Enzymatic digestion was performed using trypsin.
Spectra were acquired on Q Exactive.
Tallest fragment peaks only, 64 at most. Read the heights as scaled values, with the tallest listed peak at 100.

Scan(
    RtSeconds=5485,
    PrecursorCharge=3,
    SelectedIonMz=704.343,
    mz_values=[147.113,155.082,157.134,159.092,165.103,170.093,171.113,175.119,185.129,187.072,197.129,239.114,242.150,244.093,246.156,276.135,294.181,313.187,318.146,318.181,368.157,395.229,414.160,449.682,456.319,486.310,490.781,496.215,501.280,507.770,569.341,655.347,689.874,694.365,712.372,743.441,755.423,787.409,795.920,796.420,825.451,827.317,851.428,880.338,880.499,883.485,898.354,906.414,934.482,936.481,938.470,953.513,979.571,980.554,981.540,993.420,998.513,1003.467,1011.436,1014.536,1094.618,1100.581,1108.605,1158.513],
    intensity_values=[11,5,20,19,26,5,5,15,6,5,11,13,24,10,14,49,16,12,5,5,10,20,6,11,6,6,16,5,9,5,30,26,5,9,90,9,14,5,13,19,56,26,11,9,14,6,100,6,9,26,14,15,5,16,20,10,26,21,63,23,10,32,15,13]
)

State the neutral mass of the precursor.
2110.007 Da, calculated as (m/z − 1.00728) × 3.

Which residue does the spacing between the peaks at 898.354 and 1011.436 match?
gap=113.082; residue=leucine or isoleucine (L/I); residue mass=113.084

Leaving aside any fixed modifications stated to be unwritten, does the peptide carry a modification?
No reportable modification.

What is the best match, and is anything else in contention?
  THEQSEDAIFQLGPYTFK	99%

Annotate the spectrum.
y(1) (147.113), int. GP (155.082), int. AI-CO (157.134), int. LG (171.113), int. AI (185.129), int. DA (187.072), b(2) (239.114), int. QL (242.150), int. FQ (276.135), y(2) (294.181), int. GPY (318.146), b(3) (368.157), y(3) (395.229), b(7)++ (414.160), b(8)++ (449.682), b(4) (496.215), y(5) (655.347), y(6)-H2O (694.365), y(6) (712.372), y(7) (825.451), b(7) (827.317), b(8)-H2O (880.338), b(8) (898.354), y(8)-NH3 (936.481), y(8) (953.513), b(9)-H2O (993.420), b(9) (1011.436), y(9) (1100.581), b(10) (1158.513)

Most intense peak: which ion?
Ion b(8) is the peak at m/z 898.354: the first 8 residues (THEQSEDA), charge 1+.

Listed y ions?
y1, y2, y3, y5, y6, y7, y8 and y9.

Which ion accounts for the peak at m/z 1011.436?
m/z: 1011.436 | Ion: b(9) | Description: the first 9 residues (THEQSEDAI), charge 1+

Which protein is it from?
Two component transcriptional regulator, winged helix family (Pden_2374, A1B4M0), residues 123 to 140.